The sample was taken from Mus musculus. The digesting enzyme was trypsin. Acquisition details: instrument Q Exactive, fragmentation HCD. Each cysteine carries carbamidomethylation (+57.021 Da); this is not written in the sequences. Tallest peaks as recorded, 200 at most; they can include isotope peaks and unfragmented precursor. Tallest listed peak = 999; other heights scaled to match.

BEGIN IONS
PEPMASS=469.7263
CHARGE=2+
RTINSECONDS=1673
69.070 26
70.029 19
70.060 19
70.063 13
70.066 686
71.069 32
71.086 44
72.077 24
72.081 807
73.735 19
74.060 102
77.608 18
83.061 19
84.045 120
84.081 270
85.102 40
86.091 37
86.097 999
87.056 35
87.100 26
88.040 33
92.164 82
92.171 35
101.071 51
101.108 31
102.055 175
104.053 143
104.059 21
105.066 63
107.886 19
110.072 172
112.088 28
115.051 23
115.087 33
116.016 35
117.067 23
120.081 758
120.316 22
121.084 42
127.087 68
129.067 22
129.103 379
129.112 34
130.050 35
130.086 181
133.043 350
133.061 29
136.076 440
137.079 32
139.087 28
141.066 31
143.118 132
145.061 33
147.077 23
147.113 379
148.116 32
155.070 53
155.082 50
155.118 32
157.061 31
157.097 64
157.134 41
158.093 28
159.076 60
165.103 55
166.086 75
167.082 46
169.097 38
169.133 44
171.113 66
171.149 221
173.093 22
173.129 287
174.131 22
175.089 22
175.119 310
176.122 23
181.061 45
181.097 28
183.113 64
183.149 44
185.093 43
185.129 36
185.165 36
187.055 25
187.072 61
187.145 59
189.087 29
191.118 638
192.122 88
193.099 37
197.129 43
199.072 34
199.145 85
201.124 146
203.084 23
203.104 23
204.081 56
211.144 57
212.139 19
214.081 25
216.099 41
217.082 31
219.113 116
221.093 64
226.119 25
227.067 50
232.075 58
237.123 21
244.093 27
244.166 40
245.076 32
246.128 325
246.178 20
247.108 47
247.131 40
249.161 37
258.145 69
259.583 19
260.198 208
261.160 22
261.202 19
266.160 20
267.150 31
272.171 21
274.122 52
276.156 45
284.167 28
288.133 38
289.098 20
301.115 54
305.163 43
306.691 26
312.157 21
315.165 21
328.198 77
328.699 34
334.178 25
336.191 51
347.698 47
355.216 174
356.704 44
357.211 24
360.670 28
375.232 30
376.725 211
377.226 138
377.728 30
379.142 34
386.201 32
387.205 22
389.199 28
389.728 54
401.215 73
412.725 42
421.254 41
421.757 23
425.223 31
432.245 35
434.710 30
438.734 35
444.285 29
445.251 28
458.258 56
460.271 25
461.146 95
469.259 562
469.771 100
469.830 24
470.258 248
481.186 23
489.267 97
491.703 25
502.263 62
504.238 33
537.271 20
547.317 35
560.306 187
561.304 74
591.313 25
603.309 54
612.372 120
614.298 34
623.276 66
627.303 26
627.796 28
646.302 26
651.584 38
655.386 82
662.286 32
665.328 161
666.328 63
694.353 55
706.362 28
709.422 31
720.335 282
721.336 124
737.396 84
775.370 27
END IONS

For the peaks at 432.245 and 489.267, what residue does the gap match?
Subtraction gives 57.022, which matches the residue mass of glycine (G) (57.021).

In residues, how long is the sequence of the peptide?
The peptide is 9 residues long.

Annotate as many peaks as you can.
84.081: imm(K-NH3), 86.097: imm(L/I), 87.100: imm(L/I) iso1, 88.040: imm(D), 101.108: imm(K), 120.081: imm(F), 121.084: imm(F) iso1, 129.103: y1-H2O, 130.086: y1-NH3, 133.043: imm(C(cam)), 147.113: y1, 148.116: y1 iso1, 191.118: a2, 192.122: a2 iso1, 219.113: b2, 260.198: y2, 261.202: y2 iso1, 289.098: int(CAG), 301.115: int(AGGD), 357.211: y3-H2O, 360.670: y7^2, 379.142: b3, 432.245: y4, 489.267: y5, 560.306: y6, 561.304: y6 iso1, 720.335: y7, 721.336: y7 iso1

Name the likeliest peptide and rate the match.
* AFCAGGDIK (99%)

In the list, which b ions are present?
b2 and b3.

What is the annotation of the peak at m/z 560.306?
Peak at m/z 560.306, assigned y6: the last 6 residues (AGGDIK), charge 1+.

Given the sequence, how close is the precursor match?
We calculate m/z 469.7237, so the error is +5.6 ppm.

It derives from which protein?
3-hydroxyisobutyryl-CoA hydrolase, mitochondrial (Hibch, Q8QZS1), residues 92 to 100.